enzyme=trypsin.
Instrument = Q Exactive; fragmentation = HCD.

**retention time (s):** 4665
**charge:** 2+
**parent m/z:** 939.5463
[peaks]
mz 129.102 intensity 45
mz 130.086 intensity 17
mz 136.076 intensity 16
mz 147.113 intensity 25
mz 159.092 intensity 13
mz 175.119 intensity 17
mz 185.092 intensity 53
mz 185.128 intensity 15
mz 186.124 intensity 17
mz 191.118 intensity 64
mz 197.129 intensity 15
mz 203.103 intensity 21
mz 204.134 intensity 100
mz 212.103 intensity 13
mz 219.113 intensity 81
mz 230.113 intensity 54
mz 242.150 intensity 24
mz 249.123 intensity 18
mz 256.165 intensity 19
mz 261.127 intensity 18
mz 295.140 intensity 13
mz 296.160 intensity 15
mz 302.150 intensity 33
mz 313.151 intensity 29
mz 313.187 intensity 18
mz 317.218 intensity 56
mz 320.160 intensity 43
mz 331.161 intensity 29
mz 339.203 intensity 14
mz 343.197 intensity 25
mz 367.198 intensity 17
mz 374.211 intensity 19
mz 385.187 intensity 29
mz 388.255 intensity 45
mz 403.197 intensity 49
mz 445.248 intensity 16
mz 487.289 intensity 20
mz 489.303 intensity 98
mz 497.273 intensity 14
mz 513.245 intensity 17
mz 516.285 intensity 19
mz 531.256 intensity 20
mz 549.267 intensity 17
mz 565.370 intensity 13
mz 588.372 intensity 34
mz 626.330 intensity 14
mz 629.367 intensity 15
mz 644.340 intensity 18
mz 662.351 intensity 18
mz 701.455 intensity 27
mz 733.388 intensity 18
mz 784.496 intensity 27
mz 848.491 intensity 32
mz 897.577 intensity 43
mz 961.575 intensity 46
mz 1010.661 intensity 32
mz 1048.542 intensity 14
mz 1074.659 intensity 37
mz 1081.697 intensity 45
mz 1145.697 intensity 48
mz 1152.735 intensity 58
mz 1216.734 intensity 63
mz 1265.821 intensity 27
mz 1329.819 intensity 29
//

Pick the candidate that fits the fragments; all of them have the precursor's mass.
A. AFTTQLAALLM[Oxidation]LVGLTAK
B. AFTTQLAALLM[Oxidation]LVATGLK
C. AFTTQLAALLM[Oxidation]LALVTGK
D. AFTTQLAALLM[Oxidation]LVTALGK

AFTTQLAALLM[Oxidation]LVTALGK (D). How many b and y ions does each candidate match? 15 for A, 16 for B, 15 for C and 18 for D.

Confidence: 0.99
Explained peaks: 129.102 is y1-H2O, 130.086 is y1-NH3, 147.113 is y1, 185.092 is int. TT-H2O, 185.128 is int. LA, 186.124 is y2-H2O, 191.118 is a2, 203.103 is int. TT, 204.134 is y2, 212.103 is int. TQ-H2O, 219.113 is b2, 230.113 is int. TQ, 242.150 is int. QL, 249.123 is int. FT, 256.165 is int. LAA, 261.127 is int. LM[Oxidation], 302.150 is b3-H2O, 313.151 is int. TTQ-H2O, 313.187 is int. QLA, 317.218 is y3, 320.160 is b3, 331.161 is int. TTQ, 343.197 is int. TQL, 374.211 is int. LLM[Oxidation], 388.255 is y4, 403.197 is b4-H2O, 445.248 is int. ALLM[Oxidation], 489.303 is y5, 531.256 is b5-H2O, 549.267 is b5, 588.372 is y6, 644.340 is b6-H2O, 662.351 is b6, 701.455 is y7, 733.388 is b7, 784.496 is y8-CH4SO, 848.491 is y8, 897.577 is y9-CH4SO, 961.575 is y9, 1010.661 is y10-CH4SO, 1074.659 is y10, 1081.697 is y11-CH4SO, 1145.697 is y11, 1152.735 is y12-CH4SO, 1216.734 is y12, 1265.821 is y13-CH4SO, 1329.819 is y13